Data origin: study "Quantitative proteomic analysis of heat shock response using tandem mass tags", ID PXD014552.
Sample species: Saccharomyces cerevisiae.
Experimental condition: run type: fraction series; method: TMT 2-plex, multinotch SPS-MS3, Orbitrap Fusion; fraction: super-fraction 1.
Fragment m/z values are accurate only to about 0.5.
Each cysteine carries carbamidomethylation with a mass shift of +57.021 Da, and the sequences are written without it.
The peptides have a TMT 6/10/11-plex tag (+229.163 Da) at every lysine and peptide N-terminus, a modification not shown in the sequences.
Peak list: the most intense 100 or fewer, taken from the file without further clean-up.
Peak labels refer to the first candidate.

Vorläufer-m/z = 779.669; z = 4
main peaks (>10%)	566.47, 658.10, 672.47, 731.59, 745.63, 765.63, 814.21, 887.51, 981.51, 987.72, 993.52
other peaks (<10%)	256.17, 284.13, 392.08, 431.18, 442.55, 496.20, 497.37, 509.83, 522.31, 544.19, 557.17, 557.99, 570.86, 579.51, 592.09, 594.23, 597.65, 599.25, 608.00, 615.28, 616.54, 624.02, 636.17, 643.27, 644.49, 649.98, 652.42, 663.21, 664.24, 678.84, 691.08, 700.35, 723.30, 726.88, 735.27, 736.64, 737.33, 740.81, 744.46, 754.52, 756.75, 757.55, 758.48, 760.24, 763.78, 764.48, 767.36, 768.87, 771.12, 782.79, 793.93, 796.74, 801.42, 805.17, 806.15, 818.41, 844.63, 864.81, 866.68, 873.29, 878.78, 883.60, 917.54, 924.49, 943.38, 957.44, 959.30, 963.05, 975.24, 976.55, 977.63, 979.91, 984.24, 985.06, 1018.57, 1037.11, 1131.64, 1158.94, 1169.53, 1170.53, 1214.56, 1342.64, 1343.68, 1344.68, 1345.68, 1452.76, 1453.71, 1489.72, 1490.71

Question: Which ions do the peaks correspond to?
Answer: y6 917.54 | y7 1018.57 | y7++ 509.83 | y8++ 566.47 | y10 1343.68 | y11++ 765.63 | y12++ 814.21 | y13++ 887.51 | y16++ 1037.11 | b8++ 579.51 | b9++ 608.00 | b10 1342.64 | b11 1489.72 | b11++ 745.63 | b12++ 793.93 | b22+++ 981.51 | y5-NH3 801.42 | b4-NH3 652.42 | b5-H2O 764.48 | y10 13C 1344.68 | b11 13C 1490.71

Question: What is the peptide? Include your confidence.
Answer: SRPVITCNGQFPWPDITVNKGDR [almost certain, 99%]

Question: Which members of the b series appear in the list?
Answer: b8, b9, b10, b11, b12 and b22.

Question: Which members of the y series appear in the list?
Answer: y6, y7, y8, y10, y11, y12, y13 and y16.